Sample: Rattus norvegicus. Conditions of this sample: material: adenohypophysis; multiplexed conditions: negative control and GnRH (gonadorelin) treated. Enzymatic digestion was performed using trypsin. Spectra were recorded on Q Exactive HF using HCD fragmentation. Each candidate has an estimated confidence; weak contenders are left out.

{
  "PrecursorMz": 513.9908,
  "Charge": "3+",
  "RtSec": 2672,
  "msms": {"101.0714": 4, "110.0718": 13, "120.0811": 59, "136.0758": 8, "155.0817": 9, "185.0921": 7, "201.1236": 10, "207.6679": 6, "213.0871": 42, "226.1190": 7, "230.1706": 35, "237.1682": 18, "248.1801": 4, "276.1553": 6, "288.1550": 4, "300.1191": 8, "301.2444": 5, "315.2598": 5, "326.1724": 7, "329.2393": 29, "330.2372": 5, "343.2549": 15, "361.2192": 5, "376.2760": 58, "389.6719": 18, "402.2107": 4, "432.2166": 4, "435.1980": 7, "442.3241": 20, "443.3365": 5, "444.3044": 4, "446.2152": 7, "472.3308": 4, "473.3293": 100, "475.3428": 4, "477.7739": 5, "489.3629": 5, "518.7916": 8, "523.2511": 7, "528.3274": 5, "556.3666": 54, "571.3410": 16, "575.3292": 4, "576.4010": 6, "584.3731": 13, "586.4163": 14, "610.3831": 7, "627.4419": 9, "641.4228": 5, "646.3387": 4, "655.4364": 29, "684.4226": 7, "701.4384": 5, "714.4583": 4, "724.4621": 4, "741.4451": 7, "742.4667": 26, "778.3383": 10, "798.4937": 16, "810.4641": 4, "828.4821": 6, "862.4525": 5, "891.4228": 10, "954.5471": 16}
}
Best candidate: (tmt)-LVNVSPDLPK(tmt)
Chance of being right: 99%
Modifications: a TMT 6/10/11-plex tag on the N-terminus and a TMT 6/10/11-plex tag on K10; Chemical formula: C65[13C]8H124N14[15N]2O19; Mass error: +4.4 ppm; Intensity explained: 57%; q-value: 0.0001; Protein match: A-kinase anchor protein SPHKAP (Sphkap, P0C6C0); Position in protein: 102-111; Organism: Rattus norvegicus; Precursor neutral mass: 1538.951 Da
Peak annotations: y1 376.2760; y2 473.3293; y2++ 237.1682; y3 586.4163; y4 701.4384; y5 798.4937; b1 343.2549; b2 442.3241; b3 556.3666; b4 655.4364; b5 742.4667; b7 954.5471; b5-H2O 724.4621; a1 315.2598; a4 627.4419; internal SP 185.0921; internal PD 213.0871; internal SPD 300.1191; internal PDL 326.1724; tag ion 230.1706